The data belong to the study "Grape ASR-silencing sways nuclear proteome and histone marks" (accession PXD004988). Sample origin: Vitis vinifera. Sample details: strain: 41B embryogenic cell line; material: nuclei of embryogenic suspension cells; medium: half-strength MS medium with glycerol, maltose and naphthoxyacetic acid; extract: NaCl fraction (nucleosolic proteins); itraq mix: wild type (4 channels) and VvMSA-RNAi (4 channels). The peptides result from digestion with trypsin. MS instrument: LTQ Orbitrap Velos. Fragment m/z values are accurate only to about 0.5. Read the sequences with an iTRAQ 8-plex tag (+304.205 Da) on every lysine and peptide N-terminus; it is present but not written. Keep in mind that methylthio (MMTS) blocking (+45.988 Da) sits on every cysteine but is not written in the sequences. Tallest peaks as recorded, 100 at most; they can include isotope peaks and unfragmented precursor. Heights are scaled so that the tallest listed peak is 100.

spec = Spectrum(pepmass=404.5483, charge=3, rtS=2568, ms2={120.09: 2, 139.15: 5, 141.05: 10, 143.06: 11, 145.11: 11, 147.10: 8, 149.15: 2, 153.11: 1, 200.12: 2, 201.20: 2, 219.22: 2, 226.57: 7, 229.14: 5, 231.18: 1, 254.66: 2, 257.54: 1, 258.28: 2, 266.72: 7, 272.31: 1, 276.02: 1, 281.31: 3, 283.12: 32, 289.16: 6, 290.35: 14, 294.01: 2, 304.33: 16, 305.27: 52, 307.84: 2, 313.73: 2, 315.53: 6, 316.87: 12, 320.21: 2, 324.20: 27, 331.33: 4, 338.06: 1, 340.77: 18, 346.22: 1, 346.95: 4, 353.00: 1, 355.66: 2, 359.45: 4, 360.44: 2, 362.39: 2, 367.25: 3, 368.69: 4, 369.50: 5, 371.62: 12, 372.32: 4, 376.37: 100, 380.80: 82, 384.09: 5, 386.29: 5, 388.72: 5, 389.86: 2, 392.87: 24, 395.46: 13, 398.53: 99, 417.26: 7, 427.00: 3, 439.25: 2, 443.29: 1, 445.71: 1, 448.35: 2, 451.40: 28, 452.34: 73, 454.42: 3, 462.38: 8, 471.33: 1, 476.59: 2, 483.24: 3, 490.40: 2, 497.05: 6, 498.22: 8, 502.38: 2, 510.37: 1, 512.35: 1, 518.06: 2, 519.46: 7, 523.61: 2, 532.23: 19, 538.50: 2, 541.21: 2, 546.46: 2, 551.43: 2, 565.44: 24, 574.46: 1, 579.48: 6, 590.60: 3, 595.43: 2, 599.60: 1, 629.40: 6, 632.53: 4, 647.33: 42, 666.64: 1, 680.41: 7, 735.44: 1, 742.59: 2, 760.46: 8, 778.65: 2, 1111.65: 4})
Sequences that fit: {"FLDDQNR": "good, 95%"}
PTMs: only the fixed ones
Calculated mass: 1210.6249 Da
Explained intensity: 36%
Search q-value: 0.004
Observed mass: 1210.623 Da
Order not shown by the fragments: none
Marked peaks:
* 145.11 = y2²⁺
* 266.72 = y4²⁺
* 289.16 = y2
* 324.20 = y5²⁺
* 340.77 = b3²⁺
* 380.80 = y6²⁺
* 417.26 = y3
* 452.34 = b1
* 462.38 = b5²⁺
* 519.46 = b6²⁺
* 532.23 = y4
* 565.44 = b2
* 647.33 = y5
* 680.41 = b3
* 760.46 = y6